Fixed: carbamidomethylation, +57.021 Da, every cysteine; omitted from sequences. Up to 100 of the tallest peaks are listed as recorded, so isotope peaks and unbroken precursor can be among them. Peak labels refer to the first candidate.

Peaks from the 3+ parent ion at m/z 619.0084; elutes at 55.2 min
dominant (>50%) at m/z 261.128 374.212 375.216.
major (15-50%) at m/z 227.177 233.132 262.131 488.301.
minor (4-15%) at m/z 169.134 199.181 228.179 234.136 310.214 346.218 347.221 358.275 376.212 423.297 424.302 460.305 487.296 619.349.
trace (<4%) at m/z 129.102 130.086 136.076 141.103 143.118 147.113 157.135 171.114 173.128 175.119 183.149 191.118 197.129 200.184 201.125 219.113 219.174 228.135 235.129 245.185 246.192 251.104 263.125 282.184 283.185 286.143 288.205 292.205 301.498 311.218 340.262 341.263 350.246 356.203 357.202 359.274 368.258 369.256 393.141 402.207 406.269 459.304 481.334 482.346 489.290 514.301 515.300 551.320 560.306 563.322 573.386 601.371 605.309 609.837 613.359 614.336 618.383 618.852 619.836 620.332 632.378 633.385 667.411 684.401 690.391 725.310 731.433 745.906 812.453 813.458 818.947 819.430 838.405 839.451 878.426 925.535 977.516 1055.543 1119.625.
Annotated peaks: 175.12 y1 +R; 288.21 y2 +L; 514.30 y4 +PE; 613.36 y5 +V; 684.40 y6 +A; 812.45 y7 +Q; 925.54 y8 +L; 1119.63 y10 +GH; 560.31 y10²⁺; 690.39 y12²⁺ +FL; 818.95 y14²⁺ +EQ; 219.11 b2 +AF; 551.32 y10-H2O²⁺; 745.91 y13-NH3²⁺; 191.12 a2; 515.30 y4+i; 813.46 y7+i
Potential peptides:
1. AFEQFLGHLQAVPELR	0.90
Matched intensity: 6%; Bond coverage: 10 of 15; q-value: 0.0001

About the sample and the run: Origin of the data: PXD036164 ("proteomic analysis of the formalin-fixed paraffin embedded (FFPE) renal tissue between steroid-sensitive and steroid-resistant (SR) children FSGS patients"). The biological source of the sample is Homo sapiens. Recorded for this sample: material: kidney biopsy, formalin-fixed paraffin-embedded; clinical group: focal segmental glomerulosclerosis (children). Protease: trypsin. Spectra were acquired by HCD fragmentation; the instrument was Q Exactive HF.